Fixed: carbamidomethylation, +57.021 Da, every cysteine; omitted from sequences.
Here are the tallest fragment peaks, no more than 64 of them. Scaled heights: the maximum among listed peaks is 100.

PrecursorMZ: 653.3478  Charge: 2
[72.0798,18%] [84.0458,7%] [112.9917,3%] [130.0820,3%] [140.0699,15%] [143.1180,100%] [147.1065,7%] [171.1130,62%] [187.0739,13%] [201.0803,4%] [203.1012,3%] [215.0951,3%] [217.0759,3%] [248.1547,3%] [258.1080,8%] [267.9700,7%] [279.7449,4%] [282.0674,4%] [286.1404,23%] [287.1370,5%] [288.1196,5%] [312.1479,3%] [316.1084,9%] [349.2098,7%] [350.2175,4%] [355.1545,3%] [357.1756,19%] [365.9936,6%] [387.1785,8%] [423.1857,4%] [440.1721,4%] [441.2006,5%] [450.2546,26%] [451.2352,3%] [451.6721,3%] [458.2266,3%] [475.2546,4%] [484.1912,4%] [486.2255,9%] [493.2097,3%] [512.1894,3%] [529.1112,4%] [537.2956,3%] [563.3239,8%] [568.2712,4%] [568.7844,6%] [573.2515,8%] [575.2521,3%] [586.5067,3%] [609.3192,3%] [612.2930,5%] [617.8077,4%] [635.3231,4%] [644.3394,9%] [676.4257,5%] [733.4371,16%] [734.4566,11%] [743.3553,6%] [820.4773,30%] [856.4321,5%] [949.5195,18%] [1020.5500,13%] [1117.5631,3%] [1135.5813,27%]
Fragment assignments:
349.2098 y3 +TTK
450.2546 y4 +T
676.4257 y6 +LL
733.4371 y7 +G
820.4773 y8 +S
949.5195 y9 +E
475.2546 y9^2
1020.5500 y10 +A
1135.5813 y11 +D
171.1130 b2 +AV
286.1404 b3 +D
357.1756 b4 +A
486.2255 b5 +E
573.2515 b6 +S
743.3553 b8 +GL
856.4321 b9 +L
1117.5631 y11-H2O
609.3192 y12-NH3^2
143.1180 a2
458.2266 a5
644.3394 precursor-H2O^2
203.1012 internal-TT
288.1196 internal-AES
72.0798 immonium V
84.0458 immonium E-H2O
Suggested sequence: AVDAESGLLTTTK, probability 99%
PTMs: none
Chemical formula: C55H96N14O22
Calculated monoisotopic mass: 1304.6824 Da
Precursor mass error: -1.0 ppm
Backbone bonds with an ion: 9 of 12
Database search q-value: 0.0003
From protein: PGF-CTERM sorting domain-containing protein (HFX_2555, I3R7M6)
Species: Haloferax mediterranei
Precursor neutral mass: 1304.681 Da
Residues the ladder does not order: A1-V2, T11-K13

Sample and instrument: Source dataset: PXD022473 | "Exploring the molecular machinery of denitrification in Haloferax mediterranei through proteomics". Sample from Haloferax mediterranei ATCC 33500. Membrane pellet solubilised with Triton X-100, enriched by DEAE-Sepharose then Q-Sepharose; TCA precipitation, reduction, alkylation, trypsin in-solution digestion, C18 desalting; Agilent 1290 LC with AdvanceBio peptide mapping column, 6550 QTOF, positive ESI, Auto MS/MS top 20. Protein digestion was performed with trypsin. Fragment ions were generated by CID.